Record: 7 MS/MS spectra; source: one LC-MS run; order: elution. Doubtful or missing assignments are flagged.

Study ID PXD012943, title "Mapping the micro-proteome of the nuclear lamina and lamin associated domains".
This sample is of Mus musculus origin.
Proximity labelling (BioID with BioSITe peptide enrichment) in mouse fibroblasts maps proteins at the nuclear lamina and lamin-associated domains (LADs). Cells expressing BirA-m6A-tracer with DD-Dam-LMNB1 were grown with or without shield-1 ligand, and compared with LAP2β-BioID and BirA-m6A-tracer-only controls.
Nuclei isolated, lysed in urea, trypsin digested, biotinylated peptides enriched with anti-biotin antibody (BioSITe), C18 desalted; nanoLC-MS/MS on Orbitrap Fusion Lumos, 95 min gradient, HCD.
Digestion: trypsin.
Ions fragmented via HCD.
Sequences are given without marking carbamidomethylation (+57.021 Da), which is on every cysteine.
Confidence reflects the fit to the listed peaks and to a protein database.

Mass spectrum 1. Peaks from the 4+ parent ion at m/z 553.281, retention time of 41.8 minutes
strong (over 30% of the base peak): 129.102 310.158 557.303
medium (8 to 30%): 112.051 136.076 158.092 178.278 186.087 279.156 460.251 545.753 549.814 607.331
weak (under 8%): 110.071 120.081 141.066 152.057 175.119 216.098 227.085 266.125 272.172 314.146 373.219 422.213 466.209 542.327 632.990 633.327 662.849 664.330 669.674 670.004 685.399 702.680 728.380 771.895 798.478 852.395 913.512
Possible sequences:
* NAQK[+226.0776]SNQN[+0.9840]GKDLKPSTPR, 40%
Fragment annotation: 175.119: y1, 272.172: y2, 373.219: y3, 460.251: y4, 557.303: y5, 279.156: y5²⁺, 685.399: y6, 798.478: y7, 913.512: y8, 549.814: y10²⁺, 607.331: y11²⁺, 728.380: y13²⁺, 771.895: y14²⁺, 632.990: y15³⁺, 186.087: b2, 314.146: b3, 662.849: y12-NH3²⁺, 158.092: a2, 633.327: y15³⁺ iso1

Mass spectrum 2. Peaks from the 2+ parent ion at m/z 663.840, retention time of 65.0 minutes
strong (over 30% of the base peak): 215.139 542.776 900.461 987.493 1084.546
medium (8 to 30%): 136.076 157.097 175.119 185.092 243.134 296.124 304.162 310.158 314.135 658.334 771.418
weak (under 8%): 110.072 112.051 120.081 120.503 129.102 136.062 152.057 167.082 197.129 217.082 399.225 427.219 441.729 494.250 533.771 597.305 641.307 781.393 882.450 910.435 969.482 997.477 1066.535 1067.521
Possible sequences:
* LEPSELK[+226.0776]ER, 90%
Theoretical neutral mass: 1325.6649 Da | Protein: Serine/arginine repetitive matrix protein 2 (Srrm2, Q8BTI8) | Order not shown by the fragments: L1-E2
Fragment annotation: 175.119: y1, 304.162: y2, 658.334: y3, 771.418: y4, 900.461: y5, 987.493: y6, 494.250: y6²⁺, 1084.546: y7, 542.776: y7²⁺, 243.134: b2, 427.219: b4, 641.307: y3-NH3, 882.450: y5-H2O, 441.729: y5-H2O²⁺, 969.482: y6-H2O, 1066.535: y7-H2O, 1067.521: y7-NH3, 533.771: y7-H2O²⁺, 215.139: a2, 399.225: a4, 157.097: internal PS-CO, 167.082: internal PS-H2O, 185.092: internal PS, 217.082: internal SE, 296.124: internal EPS-H2O, 314.135: internal EPS, 597.305: internal ELK[+226.0776], 781.393: internal PSELK[+226.0776], 910.435: internal PSELK[+226.0776]E

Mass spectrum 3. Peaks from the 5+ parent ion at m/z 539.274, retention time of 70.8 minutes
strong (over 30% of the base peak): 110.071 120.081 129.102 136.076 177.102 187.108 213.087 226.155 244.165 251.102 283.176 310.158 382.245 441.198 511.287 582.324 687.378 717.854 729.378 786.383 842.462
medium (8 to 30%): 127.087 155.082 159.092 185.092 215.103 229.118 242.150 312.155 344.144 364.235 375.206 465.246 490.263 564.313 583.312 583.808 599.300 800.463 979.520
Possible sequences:
* GPKVEAPDVEVHGPDWHLK[+226.0776]MPK, 90%
Theoretical neutral mass: 2691.3301 Da | Protein: AHNAK nucleoprotein (Ahnak, E9Q616) | Order not shown by the fragments: G1-P2, P7-V11, G13-W16, P21-K22
Fragment annotation: 244.165: y2, 375.206: y3, 729.378: y4, 842.462: y5, 979.520: y6, 490.263: y6²⁺, 717.854: y10²⁺, 786.383: y11²⁺, 155.082: b2, 283.176: b3, 382.245: b4, 511.287: b5, 582.324: b6, 129.102: y1-H2O, 226.155: y2-H2O, 364.235: b4-H2O, 564.313: b6-H2O, 127.087: a2, 185.092: internal PD-CO, 187.108: internal DV-CO, 213.087: internal PD, 215.103: internal DV, 229.118: internal VE, 312.155: internal PDV, 344.144: internal DVE, 441.198: internal PDVE, 465.246: internal VEVH, 599.300: internal LK[+226.0776]M, 110.071: immonium H, 159.092: immonium W

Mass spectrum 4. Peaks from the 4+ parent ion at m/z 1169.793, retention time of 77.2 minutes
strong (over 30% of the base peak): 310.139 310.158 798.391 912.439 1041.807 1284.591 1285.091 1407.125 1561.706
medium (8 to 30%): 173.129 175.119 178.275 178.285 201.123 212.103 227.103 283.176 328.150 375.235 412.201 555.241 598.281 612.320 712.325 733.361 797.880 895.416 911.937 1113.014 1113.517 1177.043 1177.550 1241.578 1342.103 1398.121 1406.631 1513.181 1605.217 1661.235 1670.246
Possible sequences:
* SLGK[+226.0776]WNPETVESPGGVEDSQQCLEVEEGPEREQHQESLR, 35%
Fragment annotation: 175.119: y1, 375.235: y3, 733.361: y12²⁺, 797.880: y13²⁺, 911.937: y15²⁺, 1113.014: y18²⁺, 1177.043: y19²⁺, 1284.591: y21²⁺, 1342.103: y22²⁺, 1406.631: y23²⁺, 1513.181: y26²⁺, 1561.706: y27²⁺, 1605.217: y28²⁺, 201.123: b2, 612.320: b4, 798.391: b5, 912.439: b6, 1398.121: y23-NH3²⁺, 1661.235: y29-NH3²⁺, 895.416: b6-NH3, 173.129: a2, 212.103: internal NP, 227.103: internal PE, 310.139: internal PET-H2O, 328.150: internal PET, 412.201: internal GK[+226.0776], 555.241: internal PGGVED, 598.281: internal GK[+226.0776]W, 712.325: internal GK[+226.0776]WN, 1113.517: y18²⁺ iso1, 1177.550: y19²⁺ iso1, 1285.091: y21²⁺ iso1, 1407.125: y23²⁺ iso1

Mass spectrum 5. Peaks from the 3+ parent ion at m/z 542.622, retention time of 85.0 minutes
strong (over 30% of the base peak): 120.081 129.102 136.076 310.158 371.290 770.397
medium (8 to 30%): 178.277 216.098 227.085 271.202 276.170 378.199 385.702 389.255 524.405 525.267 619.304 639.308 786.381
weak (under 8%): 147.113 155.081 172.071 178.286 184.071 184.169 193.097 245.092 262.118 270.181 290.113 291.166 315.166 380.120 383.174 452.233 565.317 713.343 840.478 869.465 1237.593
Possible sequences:
* FKLPK[+226.0776]FNFSGSK, 90%
Theoretical neutral mass: 1624.8436 Da | Protein: AHNAK nucleoprotein (Ahnak, E9Q616) | Order not shown by the fragments: F1-K2, P4-K5, G10-S11
Fragment annotation: 147.113: y1, 291.166: y3, 378.199: y4, 525.267: y5, 639.308: y6, 786.381: y7, 1237.593: y9, 619.304: y9²⁺, 276.170: b2, 389.255: b3, 840.478: b5, 129.102: y1-H2O, 565.317: internal LPK[+226.0776], 713.343: internal PK[+226.0776]FN, 120.081: immonium F

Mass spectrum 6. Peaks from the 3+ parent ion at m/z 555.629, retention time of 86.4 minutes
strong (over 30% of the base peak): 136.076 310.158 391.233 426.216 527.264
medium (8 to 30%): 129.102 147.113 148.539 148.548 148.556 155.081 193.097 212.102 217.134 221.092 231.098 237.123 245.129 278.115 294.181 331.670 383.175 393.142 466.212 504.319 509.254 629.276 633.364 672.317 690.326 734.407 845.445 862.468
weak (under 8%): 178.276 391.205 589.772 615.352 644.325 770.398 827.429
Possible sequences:
* AK[+226.0776]TYIQTELPFK, 90%
Theoretical neutral mass: 1663.8644 Da | Protein: Protein Wiz (Wiz, O88286) | Order not shown by the fragments: A1-K2
Fragment annotation: 147.113: y1, 294.181: y2, 391.233: y3, 504.319: y4, 633.364: y5, 734.407: y6, 862.468: y7, 426.216: b2, 527.264: b3, 690.326: b4, 129.102: y1-H2O, 615.352: y5-H2O, 845.445: y7-NH3, 509.254: b3-H2O, 672.317: b4-H2O, 217.134: internal PF-CO, 231.098: internal TE, 245.129: internal PF, 136.076: immonium Y

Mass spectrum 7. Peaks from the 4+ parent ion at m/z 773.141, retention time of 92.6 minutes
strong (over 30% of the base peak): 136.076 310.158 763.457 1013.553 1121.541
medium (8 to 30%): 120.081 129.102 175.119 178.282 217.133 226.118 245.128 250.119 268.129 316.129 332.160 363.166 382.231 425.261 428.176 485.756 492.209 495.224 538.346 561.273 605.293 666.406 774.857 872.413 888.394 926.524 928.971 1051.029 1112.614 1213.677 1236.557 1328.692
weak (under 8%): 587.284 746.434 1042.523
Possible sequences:
* IGSFAEPSTVPFSSK[+226.0776]DTVSYPQLHLR, 85%
Theoretical neutral mass: 3088.5328 Da | Protein: Histone-lysine N-methyltransferase 2A (Kmt2a, P55200) | Order not shown by the fragments: I1-E6, P7-V10, P11-F12, S13-K15, H24-L25
Fragment annotation: 175.119: y1, 425.261: y3, 538.346: y4, 666.406: y5, 763.457: y6, 382.231: y6²⁺, 926.524: y7, 1013.553: y8, 1112.614: y9, 1213.677: y10, 1328.692: y11, 928.971: y14²⁺, 1051.029: y16²⁺, 605.293: b6, 746.434: y6-NH3, 1042.523: y16-NH3²⁺, 587.284: b6-H2O, 872.413: b9-H2O, 217.133: internal PF-CO, 226.118: internal PQ, 245.128: internal PF, 332.160: internal PFS, 363.166: internal GSFA, 888.394: internal PFSSK[+226.0776]D, 120.081: immonium F, 136.076: immonium Y